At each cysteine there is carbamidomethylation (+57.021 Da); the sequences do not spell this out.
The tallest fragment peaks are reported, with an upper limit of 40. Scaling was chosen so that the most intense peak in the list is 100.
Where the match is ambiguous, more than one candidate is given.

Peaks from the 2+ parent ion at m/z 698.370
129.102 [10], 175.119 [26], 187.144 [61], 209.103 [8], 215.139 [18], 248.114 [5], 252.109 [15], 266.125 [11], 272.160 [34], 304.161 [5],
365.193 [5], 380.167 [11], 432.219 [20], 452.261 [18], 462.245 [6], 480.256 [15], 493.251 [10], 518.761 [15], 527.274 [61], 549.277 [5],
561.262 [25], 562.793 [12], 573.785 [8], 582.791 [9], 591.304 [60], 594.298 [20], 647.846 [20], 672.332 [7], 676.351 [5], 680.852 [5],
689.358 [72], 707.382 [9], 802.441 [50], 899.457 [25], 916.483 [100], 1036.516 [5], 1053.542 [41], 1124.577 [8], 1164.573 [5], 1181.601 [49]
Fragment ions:
175.119 y(1)
304.161 y(2)
432.219 y(3)
561.262 y(4)
689.358 y(5)
802.441 y(6)
916.483 y(7)
1053.542 y(8)
527.274 y(8)++
1124.577 y(9)
562.793 y(9)++
1181.601 y(10)
591.304 y(10)++
647.846 y(11)++
215.139 b(2)
272.160 b(3)
480.256 b(5)
594.298 b(6)
707.382 b(7)
672.332 y(5)-NH3
899.457 y(7)-NH3
1036.516 y(8)-NH3
518.761 y(8)-NH3++
1164.573 y(10)-NH3
582.791 y(10)-NH3++
462.245 b(5)-H2O
187.144 a(2)
452.261 a(5)
209.103 int AH
252.109 int HN
266.125 int GAH
365.193 int HNI
380.167 int GAHN
Best candidate: TLGAHNIKEQER (secure, 99%)
PTMs: none
Formula: C58H98N20O20
Calculated monoisotopic mass: 1394.7266 Da
Share of listed intensity explained: 95%
From protein: Granzyme H (GZMH, P20718)
Location: 73-84

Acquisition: Source organism: Homo sapiens. The sample: clinical group: histologically normal; time: adult; material: natural killer cells; extract: basic reversed-phase peptide fractionation; method: basic reversed-phase fractionation, LTQ Orbitrap Elite; fraction: 17. Fragmentation was carried out by HCD.